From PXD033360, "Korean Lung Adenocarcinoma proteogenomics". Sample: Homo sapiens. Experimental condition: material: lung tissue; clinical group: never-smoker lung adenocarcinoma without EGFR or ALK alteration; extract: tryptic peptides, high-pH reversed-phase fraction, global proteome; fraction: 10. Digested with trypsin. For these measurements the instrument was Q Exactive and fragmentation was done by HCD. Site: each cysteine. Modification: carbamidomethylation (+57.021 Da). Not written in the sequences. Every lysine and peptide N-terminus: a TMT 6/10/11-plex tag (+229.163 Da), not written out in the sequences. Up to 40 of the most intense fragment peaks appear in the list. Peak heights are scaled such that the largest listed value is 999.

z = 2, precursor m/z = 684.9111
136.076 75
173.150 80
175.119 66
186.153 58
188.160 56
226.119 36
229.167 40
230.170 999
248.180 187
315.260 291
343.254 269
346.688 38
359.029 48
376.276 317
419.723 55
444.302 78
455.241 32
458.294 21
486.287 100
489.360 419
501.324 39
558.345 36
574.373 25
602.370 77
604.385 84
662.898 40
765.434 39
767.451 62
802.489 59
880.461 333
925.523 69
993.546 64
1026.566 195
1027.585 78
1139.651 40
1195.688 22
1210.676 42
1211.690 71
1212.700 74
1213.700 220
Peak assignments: 376.276 (y1 +K); 489.360 (y2 +L); 604.385 (y3 +D); 767.451 (y4 +Y); 925.523 (y6 +GT); 1026.566 (y7 +T); 343.254 (b1 +I); 444.302 (b2 +T); 501.324 (b3 +G); 602.370 (b4 +T); 765.434 (b5 +Y); 880.461 (b6 +D); 993.546 (b7 +L); 315.260 (a1); 574.373 (a4); 136.076 (Y immonium); 230.170 (whole tag)
Peptide matches:
1. ITGTYDLK (0.99)
Modified residues: only the fixed ones
Elemental formula: C57[13C]8H107N11[15N]2O18
Calculated mass: 1367.8066 Da
Precursor mass error: +0.8 ppm
Protein match: Alpha-1-antitrypsin (SERPINA1, P01009)
Species: Homo sapiens
Cleavage: one end was not made by the enzyme